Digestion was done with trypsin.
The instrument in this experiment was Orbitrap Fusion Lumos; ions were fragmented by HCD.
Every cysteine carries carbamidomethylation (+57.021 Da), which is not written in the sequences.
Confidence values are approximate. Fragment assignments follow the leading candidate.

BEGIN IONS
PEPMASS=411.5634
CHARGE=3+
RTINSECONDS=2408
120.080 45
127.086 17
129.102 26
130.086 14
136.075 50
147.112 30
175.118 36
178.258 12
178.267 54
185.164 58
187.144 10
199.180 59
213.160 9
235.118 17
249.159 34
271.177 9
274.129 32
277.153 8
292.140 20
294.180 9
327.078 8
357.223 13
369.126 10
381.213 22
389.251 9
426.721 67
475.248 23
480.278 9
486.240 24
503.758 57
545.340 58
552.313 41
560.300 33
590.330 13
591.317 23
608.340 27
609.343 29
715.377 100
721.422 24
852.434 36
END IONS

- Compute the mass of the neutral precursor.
  That works out to 1231.668 Da: (m/z − 1.00728) × 3.

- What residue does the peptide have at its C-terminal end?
  R, arginine.

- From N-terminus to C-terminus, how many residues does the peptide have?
  Number of residues: 10.

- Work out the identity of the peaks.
  175.118: y1 +R | 389.251: y3 +TL | 552.313: y4 +Y | 715.377: y5 +Y | 852.434: y6 +H | 426.721: y6++ | 475.248: y7++ +P | 503.758: y8++ +G | 560.300: y9++ +I | 271.177: y2-NH3 | 199.180: a2 | 235.118: PH internal | 292.140: GPH internal | 136.075: Imm-Y

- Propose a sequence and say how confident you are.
  LIGPHYYTLR
Confidence in the match: confident
Looks chimeric with: VLQVSFK, charge 2, m/z 410.75; its peaks: 147.112: y1 | 213.160: b2 | 294.180: y2 | 381.213: y3 | 480.278: y4 | 608.340: y5 | 721.422: y6